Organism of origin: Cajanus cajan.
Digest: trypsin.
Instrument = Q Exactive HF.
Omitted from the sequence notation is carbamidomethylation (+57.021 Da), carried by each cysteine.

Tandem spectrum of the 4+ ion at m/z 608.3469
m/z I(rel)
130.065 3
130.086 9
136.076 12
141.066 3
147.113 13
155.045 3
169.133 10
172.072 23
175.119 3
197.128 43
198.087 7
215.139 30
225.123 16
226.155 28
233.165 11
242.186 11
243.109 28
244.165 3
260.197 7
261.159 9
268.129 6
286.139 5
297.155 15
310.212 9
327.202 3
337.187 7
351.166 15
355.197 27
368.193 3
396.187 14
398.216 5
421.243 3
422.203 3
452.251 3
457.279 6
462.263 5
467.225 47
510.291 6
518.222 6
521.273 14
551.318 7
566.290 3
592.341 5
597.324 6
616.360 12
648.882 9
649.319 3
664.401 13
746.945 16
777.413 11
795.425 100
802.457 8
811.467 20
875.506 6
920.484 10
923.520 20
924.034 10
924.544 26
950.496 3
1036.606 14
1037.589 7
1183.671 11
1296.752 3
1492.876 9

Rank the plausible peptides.
ELGNAVPKEPVLFLKPTSSYLK
Assignment confidence: almost certain, 99%

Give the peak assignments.
130.086 is y1-17 | 136.076 is imm. Y | 147.113 is y1 | 169.133 is int(VP-28) | 172.072 is int(GN) | 197.128 is int(VP) | 215.139 is a2 | 225.123 is b2-18 | 226.155 is int(PK) | 233.165 is int(LF-28) | 242.186 is y2-18 | 243.109 is int(GNA) | 260.197 is y2 | 261.159 is int(LF) | 268.129 is int(PTS-18) | 286.139 is int(PTS) | 310.212 is int(PVL) | 327.202 is int(KPT) | 337.187 is int(PKE-18) | 355.197 is int(PKE) | 396.187 is b4-18 | 398.216 is y7(2+) | 452.251 is int(PKEP) | 457.279 is int(PVLF) | 462.263 is y8(2+) | 467.225 is b5-18 | 510.291 is y4 | 551.318 is int(PKEPV) | 566.290 is b6-18 | 592.341 is y10(2+) | 597.324 is y5 | 616.360 is y16(3+) | 648.882 is y11(2+) | 649.319 is int(PTSSYL) | 664.401 is int(PKEPVL) | 746.945 is y13(2+) | 777.413 is y7-18 | 795.425 is y7 | 802.457 is y14-18(2+) | 811.467 is y14(2+) | 875.506 is y15(2+) | 920.484 is b9-18 | 923.520 is y8 | 924.034 is y16(2+) | 1036.606 is y9 | 1183.671 is y10 | 1296.752 is y11 | 1492.876 is y13

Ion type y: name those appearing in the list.
y1, y2, y4, y5, y7, y8, y9, y10, y11, y13, y14, y15 and y16.

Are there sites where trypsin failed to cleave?
Yes: after K8 (1 in all).

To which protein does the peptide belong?
Fumarylacetoacetate hydrolase domain-containing protein 1 isogeny (KK1_004410, A0A151STN2), residues 27 to 48.

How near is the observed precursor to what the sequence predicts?
That is an error of +0.6 ppm, since the calculated m/z is 608.3465.